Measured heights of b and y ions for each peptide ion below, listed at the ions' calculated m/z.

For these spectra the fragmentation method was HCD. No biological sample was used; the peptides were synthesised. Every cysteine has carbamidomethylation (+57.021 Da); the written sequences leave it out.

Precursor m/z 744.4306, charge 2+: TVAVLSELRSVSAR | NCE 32
175.119	932	y1
201.123	577	b2
246.156	78	y2
272.160	999	b3
371.229	333	b4
394.741	522	y7 2+
502.778	67	y9 2+
519.289	122	y5
559.320	67	y10 2+
621.856	100	b12 2+
644.373	89	y12 2+
693.907	78	y13 2+
1004.548	78	y9
1117.632	89	y10
1287.738	67	y12
1313.742	300	b13

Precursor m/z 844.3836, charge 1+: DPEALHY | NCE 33
213.087	70	b2
319.140	999	y2
342.130	310	b3
413.167	460	b4
432.224	130	y3
503.261	120	y4
526.251	250	b5
632.304	30	y5
663.310	150	b6
729.357	320	y6

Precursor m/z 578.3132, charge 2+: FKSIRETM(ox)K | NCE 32
147.113	260	y1
276.171	320	b2
294.148	70	y2
363.203	40	b3
395.196	60	y3
440.731	80	y7 2+
504.779	260	y8 2+
632.388	40	b5
680.340	40	y5
761.430	90	b6
793.424	120	y6
862.478	190	b7
880.456	999	y7
1008.551	50	y8
1009.514	80	b8

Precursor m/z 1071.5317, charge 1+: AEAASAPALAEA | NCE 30
201.087	190	b2
219.098	70	y2
272.124	230	b3
290.135	50	y3
343.161	140	b4
403.219	80	y4
430.193	140	b5
501.230	210	b6
571.309	999	y6
598.283	30	b7
642.346	90	y7
669.320	70	b8
782.404	70	b9
853.441	40	b10

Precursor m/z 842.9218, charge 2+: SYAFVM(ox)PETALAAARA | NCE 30
246.156	10	y2
251.103	150	b2
317.193	30	y3
322.140	340	b3
388.230	40	y4
459.267	50	y5
469.208	110	b4
485.769	30	y10 2+
559.287	80	y11 2+
568.277	70	b5
572.352	40	y6
643.389	40	y7
715.312	20	b6
744.436	60	y8
873.479	30	y9
970.532	999	y10
1117.567	270	y11
1216.635	110	y12
1363.704	30	y13

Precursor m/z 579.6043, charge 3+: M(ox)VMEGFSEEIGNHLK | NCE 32
147.113	380	y1
247.111	320	b2
260.197	190	y2
284.664	50	y5 2+
341.206	150	y6 2+
378.152	200	b3
397.256	190	y3
405.727	30	y7 2+
470.248	40	y8 2+
507.194	80	b4
511.299	90	y4
513.764	80	y9 2+
564.216	110	b5
568.320	999	y5
587.299	70	y10 2+
615.809	210	y11 2+
680.331	140	y12 2+
681.404	659	y6
711.284	90	b6
745.851	230	y13 2+
798.316	30	b7
810.447	410	y7
927.359	40	b8
939.489	240	y8
1026.521	320	y9
1173.590	40	y10
1230.611	160	y11
1359.654	40	y12

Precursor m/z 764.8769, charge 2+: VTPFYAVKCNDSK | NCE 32
147.113	70	y1
201.123	120	b2
234.145	260	y2
298.176	10	b3
349.172	20	y3
425.708	10	y7 2+
445.245	250	b4
461.227	20	y8 2+
463.215	40	y4
542.758	150	y9 2+
608.308	10	b5
616.292	130	y10 2+
623.245	200	y5
664.819	999	y11 2+
679.345	20	b6
715.343	150	y12 2+
751.340	280	y6
778.413	10	b7
850.409	210	y7
921.446	310	y8
1084.509	320	y9
1231.578	120	y10
1295.609	20	b11
1328.630	200	y11

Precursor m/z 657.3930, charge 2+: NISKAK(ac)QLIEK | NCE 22
147.113	160	y1
228.134	260	b2
276.155	330	y2
315.166	60	b3
389.239	40	y3
463.277	40	b8 2+
500.314	60	y8 2+
502.324	40	y4
519.819	50	b9 2+
543.830	999	y9 2+
584.340	60	b10 2+
600.372	150	y10 2+
630.382	120	y5
684.404	40	b6
800.488	170	y6
812.462	40	b7
871.525	300	y7
925.547	50	b8
999.620	160	y8
1038.631	240	b9
1086.652	589	y9
1167.673	150	b10

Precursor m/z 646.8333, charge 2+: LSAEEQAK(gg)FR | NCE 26
175.119	220	y1
201.123	260	b2
272.160	70	b3
322.187	460	y2
401.203	260	b4
446.735	70	y6 2+
511.257	150	y7 2+
530.246	160	b5
546.775	799	y8 2+
564.325	559	y3
590.291	719	y9 2+
635.362	869	y4
658.304	120	b6
729.341	120	b7
763.421	849	y5
892.464	999	y6
971.479	170	b8
1021.506	639	y7
1092.543	480	y8
1118.548	80	b9
1179.575	190	y9

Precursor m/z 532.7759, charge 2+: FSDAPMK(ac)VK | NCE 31
147.113	70	y1
235.108	220	b2
246.181	40	y2
322.694	130	y5 2+
350.135	350	b3
358.212	20	y6 2+
416.287	130	y3
421.172	50	b4
547.327	80	y4
644.380	999	y5
715.417	390	y6
830.444	619	y7
917.476	480	y8

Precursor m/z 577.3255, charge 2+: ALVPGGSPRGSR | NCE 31
175.119	40	y1
185.128	340	b2
284.197	60	b3
319.172	20	y3
435.731	999	y9 2+
485.265	220	y10 2+
541.807	20	y11 2+
572.326	10	y5
773.401	20	y8
835.478	10	b9
870.454	390	y9
969.522	20	y10
979.532	20	b11

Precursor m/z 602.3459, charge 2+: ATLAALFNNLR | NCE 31
173.092	170	b2
175.119	90	y1
286.176	260	b3
288.203	30	y2
357.213	220	b4
388.724	30	y6 2+
402.246	50	y3
424.243	20	y7 2+
428.250	120	b5
459.761	10	y8 2+
516.289	250	y4
541.334	20	b6
663.357	889	y5
776.441	759	y6
847.478	999	y7
918.516	709	y8
1031.600	200	y9